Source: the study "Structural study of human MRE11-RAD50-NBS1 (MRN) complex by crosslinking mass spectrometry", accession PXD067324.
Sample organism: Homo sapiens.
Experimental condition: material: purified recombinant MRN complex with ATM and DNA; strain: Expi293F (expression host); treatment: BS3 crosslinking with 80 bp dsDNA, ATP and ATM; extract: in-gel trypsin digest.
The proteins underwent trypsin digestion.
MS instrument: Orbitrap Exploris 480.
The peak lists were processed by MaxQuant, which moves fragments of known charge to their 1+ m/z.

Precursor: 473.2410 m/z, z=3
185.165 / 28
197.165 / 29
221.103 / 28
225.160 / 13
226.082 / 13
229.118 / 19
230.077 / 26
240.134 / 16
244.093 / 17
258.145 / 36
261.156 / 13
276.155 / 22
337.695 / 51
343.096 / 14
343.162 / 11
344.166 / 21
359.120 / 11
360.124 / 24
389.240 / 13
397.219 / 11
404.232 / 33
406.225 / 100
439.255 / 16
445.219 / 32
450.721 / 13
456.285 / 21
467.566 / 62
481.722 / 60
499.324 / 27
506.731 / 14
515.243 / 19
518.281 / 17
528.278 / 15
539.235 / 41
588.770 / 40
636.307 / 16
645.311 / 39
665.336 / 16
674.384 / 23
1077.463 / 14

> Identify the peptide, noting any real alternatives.
* KLVDC[Trioxidation]HRELEK, high

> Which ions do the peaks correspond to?
b2-NH3 (225.160); y2-H2O (258.145); y2 (276.155); y5(2+) (337.695); y3 (389.240); y6-H2O(2+) (397.219); y6(2+) (406.225); b4-NH3 (439.255); b7(2+) (450.721); b4 (456.285); precursor-NH3(3+) (467.566); y7(2+) (481.722); b8-NH3(2+) (506.731); b8(2+) (515.243); y4 (518.281); RELE internal (528.278); y8(2+) (539.235); y9(2+) (588.770); b10(2+) (636.307); y10(2+) (645.311); y5 (674.384); y8 (1077.463)

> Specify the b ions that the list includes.
b4, b7, b8 and b10.

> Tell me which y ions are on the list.
y2, y3, y4, y5, y6, y7, y8, y9 and y10.